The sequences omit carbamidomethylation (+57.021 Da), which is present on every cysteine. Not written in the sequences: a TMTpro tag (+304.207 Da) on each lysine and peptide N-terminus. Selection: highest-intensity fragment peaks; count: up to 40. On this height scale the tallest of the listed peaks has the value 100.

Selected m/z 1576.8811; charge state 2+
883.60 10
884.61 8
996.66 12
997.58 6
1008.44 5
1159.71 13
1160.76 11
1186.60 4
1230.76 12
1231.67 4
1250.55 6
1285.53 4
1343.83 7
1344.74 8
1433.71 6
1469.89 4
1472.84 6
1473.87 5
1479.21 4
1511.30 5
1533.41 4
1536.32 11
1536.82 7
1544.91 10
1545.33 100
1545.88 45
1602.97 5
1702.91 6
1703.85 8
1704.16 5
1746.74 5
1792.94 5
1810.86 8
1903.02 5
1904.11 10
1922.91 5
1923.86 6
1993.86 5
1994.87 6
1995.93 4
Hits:
* ADLEM[Oxidation]QIESLTEELAYLKK (confidence 99%)
Elemental formula: C122[13C]21H237N25[15N]6O44S
Monoisotopic mass: 3151.7508 Da
Precursor mass error: -1.0 ppm
Share of listed intensity explained: 35%
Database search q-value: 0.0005
Protein match: Keratin, type I cytoskeletal 10 (KRT10, P13645)
Organism: Homo sapiens
Fragment ions:
1159.71 → y4
1230.76 → y5
996.66 → y3
1160.76 → y4 M+1
883.60 → y2
1343.83 → y6
1923.86 → b14 M+1
1250.55 → b8
997.58 → y3 M+1
1472.84 → y7
1433.71 → b10-NH3
1994.87 → b15 M+1
1702.91 → y9
1792.94 → b13-NH3
1922.91 → b14
1008.44 → b6
1993.86 → b15
1473.87 → y7 M+1
1903.02 → y11
1231.67 → y5 M+1

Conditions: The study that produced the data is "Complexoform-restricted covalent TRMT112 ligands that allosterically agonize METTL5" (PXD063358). The sample analysed here came from Homo sapiens. Experimental condition: strain: Ramos; material: cells; extract: streptavidin enrichment of probe-labelled proteins (protein-directed ABPP); method: TMT multiplex, MS3, Orbitrap; multiplexed conditions: DMSO or competitors FWG-1A, FWG-1B, FWG-2A, FWG-2B (50 µM, 3 h) followed by alkyne probes FWG-3A, FWG-3B, FWG-4A, FWG-4B (10 µM, 1 h); fraction: 08. Digest: trypsin. The experiment used CID for fragmentation. Fragments were measured at unit resolution, so match them within 0.5 m/z.